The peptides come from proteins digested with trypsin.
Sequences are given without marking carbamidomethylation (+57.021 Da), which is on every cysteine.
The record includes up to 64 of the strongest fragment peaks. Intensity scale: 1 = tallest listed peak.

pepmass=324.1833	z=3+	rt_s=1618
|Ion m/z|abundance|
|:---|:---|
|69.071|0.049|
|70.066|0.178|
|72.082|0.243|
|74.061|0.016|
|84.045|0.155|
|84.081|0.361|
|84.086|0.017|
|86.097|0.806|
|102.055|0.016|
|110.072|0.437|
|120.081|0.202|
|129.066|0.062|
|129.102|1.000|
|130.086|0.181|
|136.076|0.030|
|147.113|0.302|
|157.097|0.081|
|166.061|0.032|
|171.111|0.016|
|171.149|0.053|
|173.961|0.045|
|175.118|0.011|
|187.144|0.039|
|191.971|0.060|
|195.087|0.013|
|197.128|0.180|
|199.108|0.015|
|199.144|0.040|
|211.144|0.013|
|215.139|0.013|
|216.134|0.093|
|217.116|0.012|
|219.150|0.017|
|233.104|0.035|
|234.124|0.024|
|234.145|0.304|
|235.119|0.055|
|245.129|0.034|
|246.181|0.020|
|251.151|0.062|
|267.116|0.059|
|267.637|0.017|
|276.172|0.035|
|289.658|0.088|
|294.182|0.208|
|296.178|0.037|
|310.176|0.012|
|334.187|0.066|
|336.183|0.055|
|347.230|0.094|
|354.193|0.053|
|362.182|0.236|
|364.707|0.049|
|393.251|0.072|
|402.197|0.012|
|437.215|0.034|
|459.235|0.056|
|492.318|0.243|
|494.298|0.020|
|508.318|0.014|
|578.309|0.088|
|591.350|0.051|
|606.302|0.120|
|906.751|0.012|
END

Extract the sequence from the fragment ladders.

In neutral form, the 3+ precursor at m/z 324.1833 has a mass of 969.528 Da.

Series: y; read from: C-terminus; start: water plus a proton (19.018):
y1 147.113: +128.095 = K
y2 234.145: +87.032 = S
y3 347.230: +113.085 = L/I
y4 494.298: +147.068 = F
y5 591.350: +97.052 = P
Spacing between the final y ion and MH+: 379.19 = an unresolved gap

From these steps alone: [gap 379.19]PFLSK. Leu and Ile weigh the same, so both are written L.

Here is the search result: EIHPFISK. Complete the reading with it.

Gap 379.19 -> EIH (379.186)
Peptide mass: 969.528 Da (calculated).

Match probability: 99%
Fragment assignments:
- y1-H2O, 129.102
- immonium L/I, 86.097
- immonium H, 110.072
- immonium K-NH3, 84.081
- y2, 234.145
- y1, 147.113
- b3-H2O, 362.182
- immonium F, 120.081
- y1-NH3, 130.086
- immonium P, 70.066
- immonium E-H2O, 84.045
- b5-H2O, 606.302
- y3, 347.230
- y2-H2O, 216.134
- int IH, 251.151
- b4-H2O, 459.235
- int HP, 235.119
- y5, 591.350
- y6(2+), 364.707
- y5(2+), 296.178
- int PF, 245.129
- y4, 494.298
- y1(2+), 74.061
- a1, 102.055
- a2, 215.139
- y2-NH3, 217.116